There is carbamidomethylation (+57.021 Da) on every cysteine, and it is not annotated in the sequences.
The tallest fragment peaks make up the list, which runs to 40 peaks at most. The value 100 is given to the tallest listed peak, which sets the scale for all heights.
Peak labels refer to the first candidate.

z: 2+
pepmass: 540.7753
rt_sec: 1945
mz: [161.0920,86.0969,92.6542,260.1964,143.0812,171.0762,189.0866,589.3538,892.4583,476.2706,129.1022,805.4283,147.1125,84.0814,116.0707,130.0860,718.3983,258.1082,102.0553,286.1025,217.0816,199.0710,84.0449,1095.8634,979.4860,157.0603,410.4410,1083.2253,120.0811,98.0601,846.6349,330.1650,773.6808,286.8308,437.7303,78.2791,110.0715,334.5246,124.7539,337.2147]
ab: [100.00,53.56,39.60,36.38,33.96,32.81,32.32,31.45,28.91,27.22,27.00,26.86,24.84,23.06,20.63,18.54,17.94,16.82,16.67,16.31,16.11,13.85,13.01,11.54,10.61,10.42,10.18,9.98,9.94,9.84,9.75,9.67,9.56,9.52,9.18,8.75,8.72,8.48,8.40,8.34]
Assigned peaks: imm(E-H2O) at 84.0449 | imm(K-NH3) at 84.0814 | imm(L/I) at 86.0969 | imm(E) at 102.0553 | y1-H2O at 129.1022 | y1-NH3 at 130.0860 | y1 at 147.1125 | a2 at 161.0920 | b2-H2O at 171.0762 | b2 at 189.0866 | internal-SE-H2O at 199.0710 | internal-SE at 217.0816 | b3-H2O at 258.1082 | y2 at 260.1964 | internal-SEL at 330.1650 | y8-H2O++ at 437.7303 | y4 at 476.2706 | y5 at 589.3538 | y6 at 718.3983 | y7 at 805.4283 | y8 at 892.4583 | y9 at 979.4860
Candidate peptides:
#1 TSSSELSELK - 99%
Mods: none | Elemental formula: C44H77N11O20 | Backbone bonds with an ion: 8 of 9 | Protein match: Keratin 99 (LOC115581206, A0A671TU92) | Protein positions: 378-387 | Observed mass: 1079.536 Da

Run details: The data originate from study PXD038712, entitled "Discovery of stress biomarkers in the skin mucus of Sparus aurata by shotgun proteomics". The sample analysed here came from Sparus aurata. Enzyme: trypsin. Spectrometer: Q Exactive.